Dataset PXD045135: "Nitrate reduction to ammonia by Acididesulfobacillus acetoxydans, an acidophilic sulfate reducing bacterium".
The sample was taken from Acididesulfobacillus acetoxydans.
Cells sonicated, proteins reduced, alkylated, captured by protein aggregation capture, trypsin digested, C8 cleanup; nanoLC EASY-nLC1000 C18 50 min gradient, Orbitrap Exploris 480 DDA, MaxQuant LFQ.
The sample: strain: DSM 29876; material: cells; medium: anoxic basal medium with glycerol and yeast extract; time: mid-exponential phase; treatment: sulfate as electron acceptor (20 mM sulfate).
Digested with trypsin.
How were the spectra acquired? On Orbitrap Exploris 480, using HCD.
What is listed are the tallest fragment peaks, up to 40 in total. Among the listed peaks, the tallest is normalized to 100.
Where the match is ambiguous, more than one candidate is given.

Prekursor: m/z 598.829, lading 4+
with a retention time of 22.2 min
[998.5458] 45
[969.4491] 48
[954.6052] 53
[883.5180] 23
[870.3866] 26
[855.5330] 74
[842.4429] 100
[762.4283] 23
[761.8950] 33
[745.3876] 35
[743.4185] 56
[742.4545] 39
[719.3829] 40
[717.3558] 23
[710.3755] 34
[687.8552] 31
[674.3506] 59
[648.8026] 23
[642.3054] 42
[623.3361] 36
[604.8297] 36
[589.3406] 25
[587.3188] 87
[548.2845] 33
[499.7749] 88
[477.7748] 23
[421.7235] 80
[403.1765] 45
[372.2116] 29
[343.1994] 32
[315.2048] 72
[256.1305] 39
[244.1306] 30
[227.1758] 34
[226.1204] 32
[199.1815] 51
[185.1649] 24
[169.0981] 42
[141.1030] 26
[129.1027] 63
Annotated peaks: 587.3188: y_7; 674.3506: y_8; 745.3876: y_9; 842.4429: y_10; 421.7235: y_10++; 403.1765: b_3; 642.3054: b_6; 548.2845: b_10++; 604.8297: b_11++; 719.3829: b_14++; 129.1027: y_1-H2O; 710.3755: b_14-H2O++; 226.1204: PGA internal; 256.1305: PAS internal
Rank 1: RMDPAAKPDLLATGLPASPGAASGK
Confidence: strong
Lower-ranked matches: n/a
Modified residues: none
Share of listed intensity explained: 42%
Bond coverage: 9 of 24
Protein: Pyruvate, phosphate dikinase (DEACI_1288, A0A8S0X7P4)
Position in protein: 378-402
Taxon: Acididesulfobacillus acetoxydans
Likely interfering peptide: DKVLNISIPAK/2 at m/z 599.37, with 244.1306: b_2; 315.2048: y_3; 343.1994: b_3; 742.4545: y_7; 855.5330: y_8; 954.6052: y_9